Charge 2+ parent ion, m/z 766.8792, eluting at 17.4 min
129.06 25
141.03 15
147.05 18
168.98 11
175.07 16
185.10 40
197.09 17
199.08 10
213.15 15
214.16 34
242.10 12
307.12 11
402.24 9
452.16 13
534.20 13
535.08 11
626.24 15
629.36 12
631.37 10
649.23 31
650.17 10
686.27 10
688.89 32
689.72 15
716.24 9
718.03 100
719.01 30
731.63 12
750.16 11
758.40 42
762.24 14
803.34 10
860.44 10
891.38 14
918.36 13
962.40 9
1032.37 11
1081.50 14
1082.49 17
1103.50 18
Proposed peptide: IVGC[Carbamidomethyl]ANDSSNLNLR - firm
PTMs: carbamidomethylation on C4 | Elemental formula: C61H105N21O23S | Monoisotopic mass: 1531.7413 Da | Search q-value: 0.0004 | Residues whose order the peaks leave open: I1-V2, G3-C4, N10-L11, N12-L13
Fragment assignments:
m/z 185.10: a2
m/z 1103.50: y10
m/z 175.07: y1
m/z 213.15: b2
m/z 918.36: y8
m/z 242.10: a3
m/z 629.36: y5
m/z 1032.37: y9
m/z 803.34: y7
m/z 716.24: y6
m/z 402.24: y3

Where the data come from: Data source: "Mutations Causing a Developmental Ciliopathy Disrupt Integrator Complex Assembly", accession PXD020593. Species in the dataset: Drosophila melanogaster and Homo sapiens. Sample details: strain: S2. For digestion, trypsin was used. Measured on Orbitrap Fusion. MS2 resolution: low (0.5 m/z tolerance).